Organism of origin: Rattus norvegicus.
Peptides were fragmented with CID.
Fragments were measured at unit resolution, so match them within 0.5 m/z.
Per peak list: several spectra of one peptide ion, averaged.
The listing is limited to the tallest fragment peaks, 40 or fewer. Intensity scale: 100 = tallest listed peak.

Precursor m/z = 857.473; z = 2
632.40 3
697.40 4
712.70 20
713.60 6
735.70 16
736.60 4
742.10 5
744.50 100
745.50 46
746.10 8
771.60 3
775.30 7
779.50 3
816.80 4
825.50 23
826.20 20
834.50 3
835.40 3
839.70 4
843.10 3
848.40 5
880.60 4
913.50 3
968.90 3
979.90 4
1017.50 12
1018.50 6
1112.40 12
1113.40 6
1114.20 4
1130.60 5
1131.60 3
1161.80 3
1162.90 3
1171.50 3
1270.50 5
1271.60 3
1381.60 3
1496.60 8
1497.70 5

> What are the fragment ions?
632.40,y5
779.50,y6
1017.50,y8
1130.60,y9
744.50,y12++
697.40,b6
834.50,b7
1496.60,b12
1018.50,y8 13C
1131.60,y9 13C
1497.70,b12 13C

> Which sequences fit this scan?
LLPM(+15.99)LIHTFWIDAK
P(correct): 99%